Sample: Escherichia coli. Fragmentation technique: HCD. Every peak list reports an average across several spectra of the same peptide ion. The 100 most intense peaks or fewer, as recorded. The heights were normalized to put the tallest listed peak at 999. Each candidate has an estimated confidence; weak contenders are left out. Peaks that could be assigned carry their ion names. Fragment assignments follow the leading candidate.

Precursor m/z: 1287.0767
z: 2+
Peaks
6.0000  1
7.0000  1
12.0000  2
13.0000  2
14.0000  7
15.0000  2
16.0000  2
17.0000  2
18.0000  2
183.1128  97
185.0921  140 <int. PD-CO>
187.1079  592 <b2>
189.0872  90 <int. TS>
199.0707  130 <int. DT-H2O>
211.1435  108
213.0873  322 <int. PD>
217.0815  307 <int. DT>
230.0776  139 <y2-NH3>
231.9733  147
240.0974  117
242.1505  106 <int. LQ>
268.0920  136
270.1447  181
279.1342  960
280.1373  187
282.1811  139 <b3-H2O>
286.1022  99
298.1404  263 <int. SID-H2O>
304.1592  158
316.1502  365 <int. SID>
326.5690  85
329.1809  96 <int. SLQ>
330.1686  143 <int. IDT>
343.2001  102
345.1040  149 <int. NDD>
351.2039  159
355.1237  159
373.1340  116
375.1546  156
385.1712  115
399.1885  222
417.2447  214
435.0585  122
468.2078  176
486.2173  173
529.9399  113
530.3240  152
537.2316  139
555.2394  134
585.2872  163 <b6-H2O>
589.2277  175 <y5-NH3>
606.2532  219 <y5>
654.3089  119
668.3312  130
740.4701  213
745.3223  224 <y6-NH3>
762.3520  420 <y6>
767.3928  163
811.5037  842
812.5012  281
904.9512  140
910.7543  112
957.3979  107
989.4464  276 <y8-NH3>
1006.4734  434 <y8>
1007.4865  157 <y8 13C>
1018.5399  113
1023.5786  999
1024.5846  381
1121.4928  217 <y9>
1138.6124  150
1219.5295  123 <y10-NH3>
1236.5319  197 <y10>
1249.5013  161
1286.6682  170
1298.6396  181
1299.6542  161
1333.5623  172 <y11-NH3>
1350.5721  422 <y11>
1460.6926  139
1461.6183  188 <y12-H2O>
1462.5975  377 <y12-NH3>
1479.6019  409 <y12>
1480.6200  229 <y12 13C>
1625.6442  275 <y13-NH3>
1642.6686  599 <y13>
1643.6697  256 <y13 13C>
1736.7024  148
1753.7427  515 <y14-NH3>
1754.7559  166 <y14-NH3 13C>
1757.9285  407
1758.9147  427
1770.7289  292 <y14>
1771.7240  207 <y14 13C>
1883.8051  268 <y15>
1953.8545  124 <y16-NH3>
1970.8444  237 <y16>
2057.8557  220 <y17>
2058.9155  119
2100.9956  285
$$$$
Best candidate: VSIDTSSLQYENDDLMRPDFNN (99%)
Modified residues: none; Elemental formula: C108H165N29O42S; Cleavages seen: 13 of 21